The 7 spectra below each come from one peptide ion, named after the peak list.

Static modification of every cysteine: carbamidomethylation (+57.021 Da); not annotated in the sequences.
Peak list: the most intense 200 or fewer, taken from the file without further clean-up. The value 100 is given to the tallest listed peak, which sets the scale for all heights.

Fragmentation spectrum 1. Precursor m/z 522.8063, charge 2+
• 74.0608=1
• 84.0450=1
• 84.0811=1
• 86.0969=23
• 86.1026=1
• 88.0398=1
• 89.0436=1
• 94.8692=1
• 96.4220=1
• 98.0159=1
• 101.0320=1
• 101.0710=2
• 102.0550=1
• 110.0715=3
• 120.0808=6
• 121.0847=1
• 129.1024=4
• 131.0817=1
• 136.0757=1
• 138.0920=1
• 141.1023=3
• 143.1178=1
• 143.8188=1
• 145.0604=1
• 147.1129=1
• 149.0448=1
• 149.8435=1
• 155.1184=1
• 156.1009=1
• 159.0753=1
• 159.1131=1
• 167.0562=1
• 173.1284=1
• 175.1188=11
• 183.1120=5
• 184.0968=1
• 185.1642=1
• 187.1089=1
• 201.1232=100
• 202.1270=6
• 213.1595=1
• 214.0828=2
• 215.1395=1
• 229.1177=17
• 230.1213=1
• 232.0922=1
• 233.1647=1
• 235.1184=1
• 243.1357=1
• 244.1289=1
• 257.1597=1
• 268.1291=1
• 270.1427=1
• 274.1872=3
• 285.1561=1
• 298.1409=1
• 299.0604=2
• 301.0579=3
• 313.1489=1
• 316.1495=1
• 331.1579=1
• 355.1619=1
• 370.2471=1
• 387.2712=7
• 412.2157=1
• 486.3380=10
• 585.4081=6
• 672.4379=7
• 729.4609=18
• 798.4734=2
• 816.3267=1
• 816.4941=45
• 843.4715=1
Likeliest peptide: DLSGSVVLVR
How sure: almost certain, 99%
Other candidates: nothing close
Calculated monoisotopic mass: 1043.5975 Da | Order taken from the database: D1-L2
Fragment assignments: 175.1188 is y1, 274.1872 is y2, 387.2712 is y3, 486.3380 is y4, 585.4081 is y5, 672.4379 is y6, 729.4609 is y7, 816.4941 is y8, 229.1177 is b2, 316.1495 is b3, 257.1597 is y2-17, 370.2471 is y3-17, 298.1409 is b3-18, 355.1619 is b4-18, 88.0398 is a1, 201.1232 is a2, 145.0604 is internal-SG, 159.1131 is internal-SV-28, 185.1642 is internal-VL-28, 187.1089 is internal-SV, 213.1595 is internal-VL, 214.0828 is internal-SGS-18, 232.0922 is internal-SGS, 244.1289 is internal-GSV, 86.0969 is L/I immonium, 202.1270 is a2 13C, 230.1213 is b2 13C

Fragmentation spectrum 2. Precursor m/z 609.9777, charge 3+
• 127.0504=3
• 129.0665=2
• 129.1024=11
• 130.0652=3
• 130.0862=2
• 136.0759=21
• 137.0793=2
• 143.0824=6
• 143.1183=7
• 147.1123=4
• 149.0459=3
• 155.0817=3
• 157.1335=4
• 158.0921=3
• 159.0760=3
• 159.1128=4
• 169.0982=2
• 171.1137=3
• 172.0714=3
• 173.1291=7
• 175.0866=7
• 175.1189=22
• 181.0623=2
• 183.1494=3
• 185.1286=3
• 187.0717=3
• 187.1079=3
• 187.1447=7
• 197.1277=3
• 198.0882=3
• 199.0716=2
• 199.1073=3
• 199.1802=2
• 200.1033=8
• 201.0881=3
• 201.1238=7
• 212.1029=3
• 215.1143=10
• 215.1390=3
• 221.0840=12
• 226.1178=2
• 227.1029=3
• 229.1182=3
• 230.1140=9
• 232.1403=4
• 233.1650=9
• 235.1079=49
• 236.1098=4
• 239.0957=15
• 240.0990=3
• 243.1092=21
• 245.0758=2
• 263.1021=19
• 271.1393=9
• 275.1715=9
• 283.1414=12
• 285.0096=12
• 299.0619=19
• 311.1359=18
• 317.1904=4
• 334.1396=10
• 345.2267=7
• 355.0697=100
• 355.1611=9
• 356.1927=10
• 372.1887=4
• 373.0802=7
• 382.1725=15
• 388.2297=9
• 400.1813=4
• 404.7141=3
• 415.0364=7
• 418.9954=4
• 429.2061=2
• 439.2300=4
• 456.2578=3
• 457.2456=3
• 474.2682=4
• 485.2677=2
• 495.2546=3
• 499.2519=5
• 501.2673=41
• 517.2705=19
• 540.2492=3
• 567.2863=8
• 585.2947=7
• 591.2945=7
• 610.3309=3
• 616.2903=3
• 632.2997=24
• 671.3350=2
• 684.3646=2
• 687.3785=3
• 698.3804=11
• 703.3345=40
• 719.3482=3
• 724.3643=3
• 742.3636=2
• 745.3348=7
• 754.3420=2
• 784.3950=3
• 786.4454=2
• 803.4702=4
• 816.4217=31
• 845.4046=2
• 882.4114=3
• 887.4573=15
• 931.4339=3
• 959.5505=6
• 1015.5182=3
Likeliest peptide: EGAAAISAAAQALADEAAAR
How sure: almost certain, 99%
Other candidates: nothing close
Calculated monoisotopic mass: 1826.9123 Da | Order taken from the database: E1-G2, I6-A8
Fragment assignments: 175.1189 is y1, 317.1904 is y3, 388.2297 is y4, 517.2705 is y5, 632.2997 is y6, 703.3345 is y7, 816.4217 is y8, 887.4573 is y9, 1015.5182 is y10, 187.0717 is b2, 400.1813 is b5, 671.3350 is b8, 742.3636 is b9, 158.0921 is y1-17, 499.2519 is y10-18(2+), 311.1359 is b4-18, 382.1725 is b5-18, 495.2546 is b6-18, 724.3643 is b9-18, 159.0760 is a2, 230.1140 is a3, 372.1887 is a5, 200.1033 is internal-GAA, 271.1393 is internal-AAQ

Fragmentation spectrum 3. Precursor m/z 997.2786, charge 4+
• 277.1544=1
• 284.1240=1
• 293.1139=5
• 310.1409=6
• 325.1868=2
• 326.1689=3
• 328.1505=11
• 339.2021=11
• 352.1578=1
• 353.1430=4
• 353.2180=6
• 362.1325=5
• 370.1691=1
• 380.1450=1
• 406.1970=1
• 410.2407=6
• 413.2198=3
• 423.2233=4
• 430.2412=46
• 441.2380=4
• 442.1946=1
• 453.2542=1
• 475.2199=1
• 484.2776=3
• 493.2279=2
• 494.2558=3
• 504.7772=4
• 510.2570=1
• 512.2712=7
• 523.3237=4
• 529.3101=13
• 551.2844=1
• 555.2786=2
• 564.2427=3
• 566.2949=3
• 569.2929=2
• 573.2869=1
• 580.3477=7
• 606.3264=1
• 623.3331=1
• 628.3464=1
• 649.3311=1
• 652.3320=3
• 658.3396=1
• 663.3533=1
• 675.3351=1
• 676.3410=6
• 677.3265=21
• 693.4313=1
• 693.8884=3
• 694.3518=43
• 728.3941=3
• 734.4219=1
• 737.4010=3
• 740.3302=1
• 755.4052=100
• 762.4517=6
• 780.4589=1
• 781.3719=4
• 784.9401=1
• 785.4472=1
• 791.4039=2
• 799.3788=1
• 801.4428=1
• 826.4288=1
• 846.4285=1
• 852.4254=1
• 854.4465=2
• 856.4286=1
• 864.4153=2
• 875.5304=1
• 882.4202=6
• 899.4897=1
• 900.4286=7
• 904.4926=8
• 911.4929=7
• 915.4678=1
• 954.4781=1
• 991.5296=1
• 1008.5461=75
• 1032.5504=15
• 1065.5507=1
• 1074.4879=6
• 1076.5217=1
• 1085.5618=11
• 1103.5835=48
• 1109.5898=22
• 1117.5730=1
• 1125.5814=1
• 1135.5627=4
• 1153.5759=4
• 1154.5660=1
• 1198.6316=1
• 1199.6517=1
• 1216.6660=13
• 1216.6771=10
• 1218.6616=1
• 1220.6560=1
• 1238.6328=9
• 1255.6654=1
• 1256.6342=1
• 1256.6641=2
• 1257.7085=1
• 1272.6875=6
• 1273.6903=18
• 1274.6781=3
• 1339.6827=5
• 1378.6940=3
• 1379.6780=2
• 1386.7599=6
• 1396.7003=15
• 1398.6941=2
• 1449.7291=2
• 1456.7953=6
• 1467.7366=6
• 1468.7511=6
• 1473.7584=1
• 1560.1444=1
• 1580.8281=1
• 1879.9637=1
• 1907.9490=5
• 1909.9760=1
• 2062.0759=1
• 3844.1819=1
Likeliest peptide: QPGSPNIPIQAIGLSLYESLPETLAGTETPGVPEVPGTR
How sure: almost certain, 99%
Other candidates: nothing close
Calculated monoisotopic mass: 3985.0684 Da | Order taken from the database: Q1-S4, P5-I7, S15-L20, P21-T23, G31-V32, P33-E34, P36-R39
Fragment assignments: 430.2412 is y4, 529.3101 is y5, 755.4052 is y7, 911.4929 is y9, 1008.5461 is y10, 504.7772 is y10(2+), 1109.5898 is y11, 1238.6328 is y12, 1339.6827 is y13, 1396.7003 is y14, 1467.7366 is y15, 1580.8281 is y16, 1907.9490 is y19, 954.4781 is y19(2+), 370.1691 is b4, 694.3518 is b7, 791.4039 is b8, 904.4926 is b9, 1032.5504 is b10, 1103.5835 is b11, 1216.6660 is b12, 1273.6903 is b13, 1386.7599 is b14, 413.2198 is y4-17, 737.4010 is y7-18, 991.5296 is y10-17, 1378.6940 is y14-18, 1379.6780 is y14-17, 1449.7291 is y15-18, 1468.7511 is y29-18(2+), 352.1578 is b4-18, 353.1430 is b4-17, 564.2427 is b6-17, 676.3410 is b7-18, 677.3265 is b7-17, 1085.5618 is b11-18, 1199.6517 is b12-17, 1255.6654 is b13-18, 1256.6641 is b13-17, 1456.7953 is b15-17, 2062.0759 is b20-17, 277.1544 is internal-LY, 293.1139 is internal-YE, 310.1409 is internal-PET-18, 325.1868 is internal-PNI, 326.1689 is internal-VPE, 328.1505 is internal-PET, 339.2021 is internal-PIQ, 362.1325 is internal-YES-18, 380.1450 is internal-YES, 406.1970 is internal-LYE, 410.2407 is internal-PIQA, 423.2233 is internal-PEVP, 493.2279 is internal-SLYE, 512.2712 is internal-PETLA, 523.3237 is internal-PIQAI, 566.2949 is internal-PGSPNI, 569.2929 is internal-PETLAG, 580.3477 is internal-PIQAIG

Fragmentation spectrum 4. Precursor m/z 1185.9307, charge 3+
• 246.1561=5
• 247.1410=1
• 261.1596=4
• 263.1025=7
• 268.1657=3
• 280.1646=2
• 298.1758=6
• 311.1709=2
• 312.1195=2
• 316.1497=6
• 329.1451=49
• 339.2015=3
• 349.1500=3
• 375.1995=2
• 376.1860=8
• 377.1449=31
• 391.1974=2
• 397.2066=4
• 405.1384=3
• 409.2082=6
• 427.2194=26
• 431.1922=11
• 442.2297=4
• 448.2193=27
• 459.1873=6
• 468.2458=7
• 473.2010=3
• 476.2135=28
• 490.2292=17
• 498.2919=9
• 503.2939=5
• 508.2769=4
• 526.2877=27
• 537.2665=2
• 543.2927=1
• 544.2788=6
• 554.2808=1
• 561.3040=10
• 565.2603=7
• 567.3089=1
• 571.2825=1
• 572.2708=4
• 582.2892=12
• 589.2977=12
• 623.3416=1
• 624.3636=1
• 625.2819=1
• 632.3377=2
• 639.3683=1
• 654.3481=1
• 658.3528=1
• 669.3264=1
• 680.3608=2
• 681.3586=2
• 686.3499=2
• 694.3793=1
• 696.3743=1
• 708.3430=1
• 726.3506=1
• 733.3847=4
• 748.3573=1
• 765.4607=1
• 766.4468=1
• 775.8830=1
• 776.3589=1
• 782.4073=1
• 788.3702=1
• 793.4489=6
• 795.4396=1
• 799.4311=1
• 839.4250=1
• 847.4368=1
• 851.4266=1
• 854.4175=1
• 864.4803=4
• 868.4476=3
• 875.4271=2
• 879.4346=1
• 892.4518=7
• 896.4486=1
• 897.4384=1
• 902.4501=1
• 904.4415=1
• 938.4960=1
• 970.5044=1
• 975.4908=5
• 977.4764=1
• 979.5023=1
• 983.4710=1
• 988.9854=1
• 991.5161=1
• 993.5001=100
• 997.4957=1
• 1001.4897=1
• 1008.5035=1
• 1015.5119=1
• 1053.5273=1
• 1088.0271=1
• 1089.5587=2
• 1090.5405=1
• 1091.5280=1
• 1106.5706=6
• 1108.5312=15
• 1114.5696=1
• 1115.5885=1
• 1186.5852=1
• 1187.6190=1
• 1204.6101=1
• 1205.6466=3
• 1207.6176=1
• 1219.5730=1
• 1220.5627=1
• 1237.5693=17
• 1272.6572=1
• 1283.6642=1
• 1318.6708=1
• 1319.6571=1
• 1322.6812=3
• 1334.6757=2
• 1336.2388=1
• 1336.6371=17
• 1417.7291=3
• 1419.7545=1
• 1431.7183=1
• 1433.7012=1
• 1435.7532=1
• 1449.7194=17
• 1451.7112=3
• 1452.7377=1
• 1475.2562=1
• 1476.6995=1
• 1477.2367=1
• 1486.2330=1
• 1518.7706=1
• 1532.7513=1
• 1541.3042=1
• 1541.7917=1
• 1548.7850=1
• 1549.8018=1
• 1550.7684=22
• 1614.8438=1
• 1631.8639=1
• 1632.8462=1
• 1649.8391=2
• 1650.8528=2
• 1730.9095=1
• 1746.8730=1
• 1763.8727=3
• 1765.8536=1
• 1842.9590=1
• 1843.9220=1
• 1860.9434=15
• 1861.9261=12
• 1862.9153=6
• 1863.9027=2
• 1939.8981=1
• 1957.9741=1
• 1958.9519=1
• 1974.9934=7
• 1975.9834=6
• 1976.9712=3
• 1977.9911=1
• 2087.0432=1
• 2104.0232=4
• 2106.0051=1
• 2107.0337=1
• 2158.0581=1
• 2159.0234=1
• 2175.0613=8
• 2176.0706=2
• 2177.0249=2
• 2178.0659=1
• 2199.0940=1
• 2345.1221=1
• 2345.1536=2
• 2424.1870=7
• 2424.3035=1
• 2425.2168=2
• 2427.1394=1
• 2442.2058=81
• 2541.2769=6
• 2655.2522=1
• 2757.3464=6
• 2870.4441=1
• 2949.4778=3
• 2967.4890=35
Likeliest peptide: VNDFIPISEVPGIAENPNVTLVEDPYTEKEAR
How sure: almost certain, 99%
Other candidates: nothing close
Calculated monoisotopic mass: 3554.7781 Da | Protein's organism: Verticillium dahliae | Order taken from the database: V1-D3, S8-E9, G12-I13, A31-R32
Fragment assignments: 246.1561 is y2, 375.1995 is y3, 503.2939 is y4, 632.3377 is y5, 733.3847 is y6, 896.4486 is y7, 993.5001 is y8, 1108.5312 is y9, 1237.5693 is y10, 1336.6371 is y11, 1449.7194 is y12, 1550.7684 is y13, 775.8830 is y13(2+), 1649.8391 is y14, 1763.8727 is y15, 1860.9434 is y16, 1974.9934 is y17, 2104.0232 is y18, 2175.0613 is y19, 1088.0271 is y19(2+), 2345.1536 is y21, 2442.2058 is y22, 2541.2769 is y23, 2757.3464 is y25, 2870.4441 is y26, 2967.4890 is y27, 329.1451 is b3, 476.2135 is b4, 589.2977 is b5, 686.3499 is b6, 799.4311 is b7, 1015.5119 is b9, 1114.5696 is b10, 975.4908 is y8-18, 1431.7183 is y12-18, 1532.7513 is y13-18, 1746.8730 is y15-17, 1843.9220 is y16-17, 2424.1870 is y22-18, 2949.4778 is y27-18, 1475.2562 is y27-18(2+), 312.1195 is b3-17, 459.1873 is b4-17, 571.2825 is b5-18, 572.2708 is b5-17, 669.3264 is b6-17, 782.4073 is b7-17, 868.4476 is b8-18, 997.4957 is b9-18, 1435.7532 is b14-17, 448.2193 is a4, 561.3040 is a5, 658.3528 is a6, 261.1596 is internal-FI, 263.1025 is internal-DF, 268.1657 is internal-PGI, 280.1646 is internal-PIS-18, 298.1758 is internal-PIS, 311.1709 is internal-PNV, 316.1497 is internal-SEV, 339.2015 is internal-PGIA, 376.1860 is internal-DFI, 377.1449 is internal-NDF, 427.2194 is internal-PISE, 468.2458 is internal-PGIAE, 490.2292 is internal-NDFI, 526.2877 is internal-PISEV, 582.2892 is internal-PGIAEN, 623.3416 is internal-PISEVP, 1650.8528 is y14 13C, 1975.9834 is y17 13C, 1976.9712 is y17 13C2, 1977.9911 is y17 13C3, 2176.0706 is y19 13C

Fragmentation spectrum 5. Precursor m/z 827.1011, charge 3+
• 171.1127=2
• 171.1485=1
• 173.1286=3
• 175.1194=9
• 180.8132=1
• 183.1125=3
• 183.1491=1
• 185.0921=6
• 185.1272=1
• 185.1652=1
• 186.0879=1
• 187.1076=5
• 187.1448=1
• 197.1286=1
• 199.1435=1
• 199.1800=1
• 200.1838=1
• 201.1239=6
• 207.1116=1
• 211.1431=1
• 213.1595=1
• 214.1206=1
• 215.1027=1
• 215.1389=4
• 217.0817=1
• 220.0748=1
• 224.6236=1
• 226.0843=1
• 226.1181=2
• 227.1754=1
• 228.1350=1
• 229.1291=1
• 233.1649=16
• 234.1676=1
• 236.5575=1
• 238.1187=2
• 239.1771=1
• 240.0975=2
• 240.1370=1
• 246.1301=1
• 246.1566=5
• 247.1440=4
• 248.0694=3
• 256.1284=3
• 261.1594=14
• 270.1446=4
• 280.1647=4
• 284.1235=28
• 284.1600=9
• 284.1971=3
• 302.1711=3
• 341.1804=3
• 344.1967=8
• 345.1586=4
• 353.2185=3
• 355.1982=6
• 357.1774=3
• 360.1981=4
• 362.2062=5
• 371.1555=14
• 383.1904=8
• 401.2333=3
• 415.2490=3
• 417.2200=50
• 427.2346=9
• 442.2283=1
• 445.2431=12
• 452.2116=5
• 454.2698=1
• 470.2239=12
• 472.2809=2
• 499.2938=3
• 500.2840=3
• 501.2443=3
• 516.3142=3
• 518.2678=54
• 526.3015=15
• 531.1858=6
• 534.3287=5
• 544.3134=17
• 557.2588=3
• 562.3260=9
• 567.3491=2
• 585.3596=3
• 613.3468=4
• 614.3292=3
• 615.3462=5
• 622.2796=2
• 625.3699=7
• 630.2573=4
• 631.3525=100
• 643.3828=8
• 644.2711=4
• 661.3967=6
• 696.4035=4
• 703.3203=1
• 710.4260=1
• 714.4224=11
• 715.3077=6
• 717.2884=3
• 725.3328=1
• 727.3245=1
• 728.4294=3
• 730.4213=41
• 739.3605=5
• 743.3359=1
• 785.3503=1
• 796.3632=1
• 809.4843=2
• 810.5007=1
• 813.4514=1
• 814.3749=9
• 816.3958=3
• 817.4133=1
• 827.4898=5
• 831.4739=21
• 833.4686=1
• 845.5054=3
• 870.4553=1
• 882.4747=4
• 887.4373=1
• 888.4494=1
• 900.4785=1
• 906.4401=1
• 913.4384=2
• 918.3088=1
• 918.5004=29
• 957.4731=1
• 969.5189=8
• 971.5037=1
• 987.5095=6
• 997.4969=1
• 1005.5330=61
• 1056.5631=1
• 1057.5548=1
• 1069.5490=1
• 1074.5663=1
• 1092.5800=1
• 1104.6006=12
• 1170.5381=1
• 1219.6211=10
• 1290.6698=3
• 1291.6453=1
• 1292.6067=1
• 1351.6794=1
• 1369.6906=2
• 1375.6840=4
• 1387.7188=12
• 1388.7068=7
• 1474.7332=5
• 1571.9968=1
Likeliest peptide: FLTTVVALCSPADVSSTVLTGNAR
How sure: almost certain, 99%
Other candidates: nothing close
Calculated monoisotopic mass: 2478.2788 Da | Order taken from the database: F1-L2, T4-V5, A7-L8
Fragment assignments: 175.1194 is y1, 246.1566 is y2, 360.1981 is y3, 417.2200 is y4, 518.2678 is y5, 631.3525 is y6, 730.4213 is y7, 831.4739 is y8, 918.5004 is y9, 1104.6006 is y11, 1219.6211 is y12, 1290.6698 is y13, 1387.7188 is y14, 261.1594 is b2, 362.2062 is b3, 562.3260 is b5, 661.3967 is b6, 845.5054 is b8, 1005.5330 is b9, 1092.5800 is b10, 1375.6840 is b13, 1474.7332 is b14, 229.1291 is y2-17, 501.2443 is y5-17, 613.3468 is y6-18, 614.3292 is y6-17, 813.4514 is y8-18, 900.4785 is y9-18, 987.5095 is y10-18, 1369.6906 is y14-18, 344.1967 is b3-18, 445.2431 is b4-18, 544.3134 is b5-18, 643.3828 is b6-18, 714.4224 is b7-18, 1074.5663 is b10-18, 233.1649 is a2, 534.3287 is a5, 171.1127 is internal-VA, 171.1485 is internal-VV-28, 173.1286 is internal-TV-28, 183.1125 is internal-TV-18, 185.0921 is internal-SP, 185.1272 is internal-AL, 185.1652 is internal-VL-28, 186.0879 is internal-NA, 187.1076 is internal-VS, 187.1448 is internal-LT-28, 197.1286 is internal-LT-18, 199.1435 is internal-VV, 201.1239 is internal-TV, 213.1595 is internal-VL, 215.1027 is internal-DV, 215.1389 is internal-LT, 220.0748 is internal-CS-28, 238.1187 is internal-SPA-18, 248.0694 is internal-CS, 256.1284 is internal-SPA, 284.1235 is internal-PAD, 284.1600 is internal-TTV-18, 284.1971 is internal-VAL, 302.1711 is internal-TTV, 345.1586 is internal-ALC, 371.1555 is internal-SPAD, 383.1904 is internal-PADV, 470.2239 is internal-PADVS, 557.2588 is internal-PADVSS, 234.1676 is a2 13C

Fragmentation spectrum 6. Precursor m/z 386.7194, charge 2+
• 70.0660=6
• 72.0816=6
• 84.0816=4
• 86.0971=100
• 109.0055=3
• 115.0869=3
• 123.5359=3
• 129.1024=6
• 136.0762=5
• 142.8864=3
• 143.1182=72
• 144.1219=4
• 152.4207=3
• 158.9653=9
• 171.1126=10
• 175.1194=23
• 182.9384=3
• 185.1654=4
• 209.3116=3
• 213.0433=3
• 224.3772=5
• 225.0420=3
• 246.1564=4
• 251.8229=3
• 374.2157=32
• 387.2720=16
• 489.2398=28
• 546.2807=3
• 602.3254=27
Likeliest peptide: GLLDQAR
How sure: almost certain, 99%
Other candidates: nothing close
Calculated monoisotopic mass: 771.4239 Da | Protein's organism: Verticillium dahliae | Order taken from the database: G1-L2
Fragment assignments: 175.1194 is y1, 246.1564 is y2, 374.2157 is y3, 489.2398 is y4, 602.3254 is y5, 171.1126 is b2, 143.1182 is a2, 86.0971 is L/I immonium, 144.1219 is a2 13C

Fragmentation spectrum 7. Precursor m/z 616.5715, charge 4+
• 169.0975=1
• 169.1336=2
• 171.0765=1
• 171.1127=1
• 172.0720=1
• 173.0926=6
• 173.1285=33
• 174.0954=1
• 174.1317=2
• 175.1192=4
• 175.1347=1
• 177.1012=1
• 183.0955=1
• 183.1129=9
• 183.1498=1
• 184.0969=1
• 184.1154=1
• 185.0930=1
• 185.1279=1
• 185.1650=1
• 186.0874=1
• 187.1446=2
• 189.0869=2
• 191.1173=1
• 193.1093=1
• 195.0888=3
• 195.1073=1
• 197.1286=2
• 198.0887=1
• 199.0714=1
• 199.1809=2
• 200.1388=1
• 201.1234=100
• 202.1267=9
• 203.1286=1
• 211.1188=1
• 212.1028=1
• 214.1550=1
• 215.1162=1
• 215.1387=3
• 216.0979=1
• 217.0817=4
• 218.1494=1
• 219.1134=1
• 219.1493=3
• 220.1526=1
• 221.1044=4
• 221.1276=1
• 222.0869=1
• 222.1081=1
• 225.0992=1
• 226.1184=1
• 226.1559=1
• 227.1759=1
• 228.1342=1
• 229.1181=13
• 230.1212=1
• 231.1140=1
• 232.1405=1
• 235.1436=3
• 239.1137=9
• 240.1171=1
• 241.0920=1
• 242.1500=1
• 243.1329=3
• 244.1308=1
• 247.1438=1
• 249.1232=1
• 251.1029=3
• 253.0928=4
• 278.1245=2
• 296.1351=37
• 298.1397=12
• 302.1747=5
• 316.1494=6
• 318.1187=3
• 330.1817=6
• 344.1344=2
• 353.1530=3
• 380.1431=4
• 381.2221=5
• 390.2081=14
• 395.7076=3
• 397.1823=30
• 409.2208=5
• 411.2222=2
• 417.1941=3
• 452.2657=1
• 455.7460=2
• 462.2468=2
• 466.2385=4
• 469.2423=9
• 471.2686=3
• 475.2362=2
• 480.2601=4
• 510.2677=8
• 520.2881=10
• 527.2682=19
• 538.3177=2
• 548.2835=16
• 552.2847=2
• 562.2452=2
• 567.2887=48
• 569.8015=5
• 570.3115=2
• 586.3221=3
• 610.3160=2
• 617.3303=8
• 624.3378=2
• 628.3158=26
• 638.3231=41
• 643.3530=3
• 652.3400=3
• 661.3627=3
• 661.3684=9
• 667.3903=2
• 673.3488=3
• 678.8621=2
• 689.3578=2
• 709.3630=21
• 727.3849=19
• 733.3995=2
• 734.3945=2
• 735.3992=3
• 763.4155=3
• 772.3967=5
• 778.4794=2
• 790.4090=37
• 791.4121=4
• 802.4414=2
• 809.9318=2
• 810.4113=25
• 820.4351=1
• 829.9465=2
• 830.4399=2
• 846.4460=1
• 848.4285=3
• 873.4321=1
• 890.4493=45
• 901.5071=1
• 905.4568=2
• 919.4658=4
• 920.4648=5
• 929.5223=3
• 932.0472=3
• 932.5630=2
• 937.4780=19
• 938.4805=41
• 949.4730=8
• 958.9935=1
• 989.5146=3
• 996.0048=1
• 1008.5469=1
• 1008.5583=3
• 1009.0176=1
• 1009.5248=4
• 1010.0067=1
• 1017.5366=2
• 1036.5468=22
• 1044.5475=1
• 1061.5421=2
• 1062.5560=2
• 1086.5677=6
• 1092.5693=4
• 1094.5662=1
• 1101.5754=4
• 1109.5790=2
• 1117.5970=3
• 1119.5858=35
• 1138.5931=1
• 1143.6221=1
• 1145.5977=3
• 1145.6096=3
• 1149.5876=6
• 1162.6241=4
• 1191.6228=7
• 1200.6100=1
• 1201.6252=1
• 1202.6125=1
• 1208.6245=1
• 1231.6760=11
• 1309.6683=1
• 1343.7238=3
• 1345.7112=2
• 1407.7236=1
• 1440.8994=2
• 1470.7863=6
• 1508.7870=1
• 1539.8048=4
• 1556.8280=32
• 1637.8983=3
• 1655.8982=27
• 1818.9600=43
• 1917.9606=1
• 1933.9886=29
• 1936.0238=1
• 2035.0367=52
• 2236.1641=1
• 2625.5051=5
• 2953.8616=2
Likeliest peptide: DISLTDYVSLRNPVYVTHSAGR
How sure: almost certain, 99%
Other candidates: nothing close
Calculated monoisotopic mass: 2462.2554 Da | Protein's organism: Verticillium dahliae | Order taken from the database: D1-I2, S19-A20
Fragment assignments: 175.1192 is y1, 232.1405 is y2, 390.2081 is y4, 527.2682 is y5, 628.3158 is y6, 727.3849 is y7, 243.1329 is y7(3+), 890.4493 is y8, 989.5146 is y9, 1086.5677 is y10, 1200.6100 is y11, 678.8621 is y12(2+), 735.3992 is y13(2+), 1556.8280 is y14, 1655.8982 is y15, 1818.9600 is y16, 1933.9886 is y17, 2035.0367 is y18, 229.1181 is b2, 316.1494 is b3, 689.3578 is b12(2+), 215.1162 is y2-17, 1539.8048 is y14-17, 1637.8983 is y15-18, 1009.0176 is y18-18(2+), 298.1397 is b3-18, 411.2222 is b4-18, 201.1234 is a2, 169.1336 is internal-PV-28, 187.1446 is internal-LT-28, 189.0869 is internal-TD-28, 197.1286 is internal-PV, 198.0887 is internal-SAG-18, 199.0714 is internal-TD-18, 211.1188 is internal-TH-28, 212.1028 is internal-NP, 215.1387 is internal-LT, 216.0979 is internal-SAG, 217.0817 is internal-TD, 221.1044 is internal-TH-18, 225.0992 is internal-HS, 239.1137 is internal-TH, 278.1245 is internal-HSA-18, 296.1351 is internal-HSA, 380.1431 is internal-TDY, 397.1823 is internal-THSA, 471.2686 is internal-SLRN, 202.1267 is a2 13C, 203.1286 is a2 13C2, 222.1081 is internal-TH-18 13C, 230.1212 is b2 13C, 240.1171 is internal-TH 13C

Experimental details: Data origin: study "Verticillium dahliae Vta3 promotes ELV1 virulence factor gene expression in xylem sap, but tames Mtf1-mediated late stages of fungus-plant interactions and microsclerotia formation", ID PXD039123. The sample material stems from Verticillium dahliae JR2. The study examines how the transcription factor Vta3 of the tomato wilt fungus Verticillium dahliae controls virulence genes and the regulator Mtf1. For proteomics, GFP-Trap pull-downs from the wild type, a free-GFP strain and a Vta3-GFP strain tested whether Mtf1 co-purifies with Vta3. The digesting enzyme was trypsin. The measurements were made on Q Exactive HF. Fragment peaks have been charge-reduced to 1+ wherever their charge could be determined.